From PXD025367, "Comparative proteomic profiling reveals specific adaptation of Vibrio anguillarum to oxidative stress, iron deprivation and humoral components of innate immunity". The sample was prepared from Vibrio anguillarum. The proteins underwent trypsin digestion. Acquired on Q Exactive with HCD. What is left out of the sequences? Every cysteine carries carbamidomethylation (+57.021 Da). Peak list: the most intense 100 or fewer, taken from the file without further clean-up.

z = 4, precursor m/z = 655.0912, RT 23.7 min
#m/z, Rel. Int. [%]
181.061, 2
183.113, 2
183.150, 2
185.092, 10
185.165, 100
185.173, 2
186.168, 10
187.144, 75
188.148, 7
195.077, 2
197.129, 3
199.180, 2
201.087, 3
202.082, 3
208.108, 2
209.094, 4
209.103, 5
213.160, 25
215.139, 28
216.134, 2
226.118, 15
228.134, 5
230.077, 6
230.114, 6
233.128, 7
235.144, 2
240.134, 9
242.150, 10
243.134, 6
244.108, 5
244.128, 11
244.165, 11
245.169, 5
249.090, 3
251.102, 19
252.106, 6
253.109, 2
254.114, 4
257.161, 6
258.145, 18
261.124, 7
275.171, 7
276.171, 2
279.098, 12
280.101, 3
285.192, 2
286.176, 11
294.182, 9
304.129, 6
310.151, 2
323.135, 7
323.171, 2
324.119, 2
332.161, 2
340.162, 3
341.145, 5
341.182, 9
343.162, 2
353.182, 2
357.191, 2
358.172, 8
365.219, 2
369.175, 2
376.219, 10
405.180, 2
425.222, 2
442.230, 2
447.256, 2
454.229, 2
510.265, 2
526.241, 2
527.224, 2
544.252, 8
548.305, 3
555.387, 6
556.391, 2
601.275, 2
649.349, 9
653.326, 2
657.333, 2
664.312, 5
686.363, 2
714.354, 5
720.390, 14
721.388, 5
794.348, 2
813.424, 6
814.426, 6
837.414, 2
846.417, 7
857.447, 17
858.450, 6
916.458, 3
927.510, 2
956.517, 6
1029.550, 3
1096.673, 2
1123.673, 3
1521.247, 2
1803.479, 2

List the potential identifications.
VLNDKWGIESGLM(ox)TTVHATTATQK (high)

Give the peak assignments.
185.165  a2
186.168  a2 iso1
213.160  b2
257.161  y2-H2O
258.145  y2-NH3
275.171  y2
276.171  y2 iso1
310.151  int. HAT
343.162  int. LND
357.191  int. WGI
358.172  int. NDK
376.219  y3
405.180  int. SGLM(ox)
442.230  b4
447.256  y4
544.252  int. NDKW
548.305  y5
649.349  y6
653.326  y12(2+)
720.390  y7
721.388  y7 iso1
813.424  b7
814.426  b7 iso1
837.414  y16-H2O(2+)
846.417  y16(2+)
857.447  y8
858.450  y8 iso1
956.517  y9

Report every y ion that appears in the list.
y2, y3, y4, y5, y6, y7, y8, y9, y12 and y16.

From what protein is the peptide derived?
Glyceraldehyde-3-phosphate dehydrogenase (gap, A0ABR9Z431), residues 161 to 184 (other genes whose proteins hold it: 1).

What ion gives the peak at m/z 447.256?
m/z 447.256 corresponds to y4, i.e. the last 4 residues (ATQK), charge 1+.

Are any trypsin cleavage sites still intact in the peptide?
1 found, after K5.